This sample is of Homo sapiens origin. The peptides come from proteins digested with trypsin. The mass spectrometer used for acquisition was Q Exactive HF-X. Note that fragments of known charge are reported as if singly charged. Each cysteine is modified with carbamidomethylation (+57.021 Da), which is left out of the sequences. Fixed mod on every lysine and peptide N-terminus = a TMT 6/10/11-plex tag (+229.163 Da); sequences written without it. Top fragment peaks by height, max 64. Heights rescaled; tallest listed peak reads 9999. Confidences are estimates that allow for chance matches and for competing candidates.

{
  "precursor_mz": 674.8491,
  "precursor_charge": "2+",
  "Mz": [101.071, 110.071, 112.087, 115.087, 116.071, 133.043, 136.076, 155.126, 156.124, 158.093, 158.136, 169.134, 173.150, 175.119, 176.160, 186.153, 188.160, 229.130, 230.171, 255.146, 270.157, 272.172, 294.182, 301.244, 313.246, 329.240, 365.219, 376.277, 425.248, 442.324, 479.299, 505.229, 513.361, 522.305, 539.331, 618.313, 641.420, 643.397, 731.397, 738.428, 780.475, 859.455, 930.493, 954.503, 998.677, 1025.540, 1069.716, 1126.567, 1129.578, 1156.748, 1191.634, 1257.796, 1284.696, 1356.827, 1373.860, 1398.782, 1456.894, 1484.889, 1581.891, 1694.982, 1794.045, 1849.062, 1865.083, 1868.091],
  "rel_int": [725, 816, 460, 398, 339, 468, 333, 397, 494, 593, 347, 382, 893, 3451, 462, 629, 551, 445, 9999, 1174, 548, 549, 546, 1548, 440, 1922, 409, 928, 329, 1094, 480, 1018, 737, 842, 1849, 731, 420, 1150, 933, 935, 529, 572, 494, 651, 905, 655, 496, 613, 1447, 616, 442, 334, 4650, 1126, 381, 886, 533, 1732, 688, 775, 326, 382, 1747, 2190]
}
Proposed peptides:
  CDLLQAM(+15.99)PR [strong]
PTMs: oxidation on M7 | Formula: C53[13C]4H98N15[15N]O17S2 | Calculated mass: 1347.6842 Da | Share of listed intensity explained: 34% | Backbone bonds with an ion: 7 of 8 | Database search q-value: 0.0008 | Protein match: Divergent protein kinase domain 2A (DIPK2A, Q8NDZ4) | Protein positions: 135-143 | Organism: Homo sapiens | Neutral mass: 1347.684 Da | Order taken from the database: C1-D2
Matched peaks: 175.12: y1; 272.17: y2; 505.23: b2; 618.31: b3; 731.40: b4; 859.46: b5; 930.49: b6; 158.09: y1-NH3; 255.15: y2-NH3; 780.48: y7-CH4SO; 101.07: immonium Q; 112.09: immonium R-NH3; 133.04: immonium C(cam); 230.17: cleaved tag